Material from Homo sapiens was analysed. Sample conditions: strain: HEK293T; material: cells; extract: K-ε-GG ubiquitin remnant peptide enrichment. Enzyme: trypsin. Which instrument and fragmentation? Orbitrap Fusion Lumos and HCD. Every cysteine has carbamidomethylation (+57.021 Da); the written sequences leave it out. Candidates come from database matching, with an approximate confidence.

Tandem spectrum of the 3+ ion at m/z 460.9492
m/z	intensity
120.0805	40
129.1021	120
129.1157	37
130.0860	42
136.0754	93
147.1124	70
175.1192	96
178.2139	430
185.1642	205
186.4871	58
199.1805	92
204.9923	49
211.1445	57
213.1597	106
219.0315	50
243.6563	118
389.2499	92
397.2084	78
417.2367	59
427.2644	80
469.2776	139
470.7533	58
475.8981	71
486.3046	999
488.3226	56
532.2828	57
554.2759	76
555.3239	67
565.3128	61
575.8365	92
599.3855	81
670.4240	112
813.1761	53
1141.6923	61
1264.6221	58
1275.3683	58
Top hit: IVQQK[GG]ALPLTR, near certain, 99%
Mods: a diglycine remnant of ubiquitin on K5
Chemical formula: C61H109N19O17
Theoretical neutral mass: 1379.8249 Da
Precursor error: +0.6 ppm
From protein: Condensin complex subunit 1 (NCAPD2, Q15021)
Protein positions: 391-401
Taxon: Homo sapiens
Residues whose order the peaks leave open: I1-V2, L9-T10
Annotation:
mz,ion
175.12,y1
389.25,y3
486.30,y4
243.66,y4^2
599.39,y5
670.42,y6
213.16,b2
469.28,b4
575.84,y9-H2O^2
185.16,a2
211.14,internal LP
427.26,internal K[GG]AL
555.32,internal QK[GG]AL